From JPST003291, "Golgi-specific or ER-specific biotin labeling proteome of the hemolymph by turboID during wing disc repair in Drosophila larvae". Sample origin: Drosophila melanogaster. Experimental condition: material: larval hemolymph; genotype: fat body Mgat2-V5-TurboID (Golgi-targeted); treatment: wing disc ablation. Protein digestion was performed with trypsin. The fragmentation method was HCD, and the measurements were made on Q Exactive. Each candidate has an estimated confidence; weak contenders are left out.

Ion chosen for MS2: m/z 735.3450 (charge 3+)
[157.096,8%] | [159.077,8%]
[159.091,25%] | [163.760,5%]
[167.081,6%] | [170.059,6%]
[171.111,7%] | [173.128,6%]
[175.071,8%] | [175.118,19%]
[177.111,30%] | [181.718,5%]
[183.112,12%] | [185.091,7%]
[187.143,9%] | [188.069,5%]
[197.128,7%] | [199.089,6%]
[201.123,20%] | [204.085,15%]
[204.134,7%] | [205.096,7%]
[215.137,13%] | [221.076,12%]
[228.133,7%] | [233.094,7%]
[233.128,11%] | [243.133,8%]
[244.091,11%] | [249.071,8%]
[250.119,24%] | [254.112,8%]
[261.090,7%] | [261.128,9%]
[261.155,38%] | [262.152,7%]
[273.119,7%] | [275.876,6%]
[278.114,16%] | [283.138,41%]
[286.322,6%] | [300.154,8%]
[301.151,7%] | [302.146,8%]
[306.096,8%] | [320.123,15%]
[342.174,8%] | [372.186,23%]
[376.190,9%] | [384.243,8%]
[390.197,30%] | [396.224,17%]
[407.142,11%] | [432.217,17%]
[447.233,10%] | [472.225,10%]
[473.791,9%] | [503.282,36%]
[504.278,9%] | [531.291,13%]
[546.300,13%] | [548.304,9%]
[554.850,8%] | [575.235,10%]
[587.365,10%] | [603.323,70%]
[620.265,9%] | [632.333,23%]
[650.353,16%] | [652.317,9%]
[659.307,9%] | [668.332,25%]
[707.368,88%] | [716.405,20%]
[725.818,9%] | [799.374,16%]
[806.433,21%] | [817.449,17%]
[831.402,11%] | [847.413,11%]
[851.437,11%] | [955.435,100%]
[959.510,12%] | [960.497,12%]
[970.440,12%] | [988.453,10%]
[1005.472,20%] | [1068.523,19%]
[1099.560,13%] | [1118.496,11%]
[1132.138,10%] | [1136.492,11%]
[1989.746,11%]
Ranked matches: {"SSYPGQITGNMIC[+45.9877]VGFLEGGK": "90%"}
Species: Sus scrofa
Peak identities: {"955.435": "y9", "707.368": "y7", "283.138": "int PGQ", "261.155": "y3", "503.282": "y5", "390.197": "y4", "372.186": "y4-18", "632.333": "y6-18", "806.433": "y8", "1068.523": "y10", "396.224": "int PGQI", "650.353": "y6", "320.123": "b3-18", "1136.492": "b11", "244.091": "int EGG", "1118.496": "b11-18", "620.265": "b6", "300.154": "int LEG", "175.071": "b2", "306.096": "int C[+45.9877]VG", "204.134": "y2", "273.119": "int TGN"}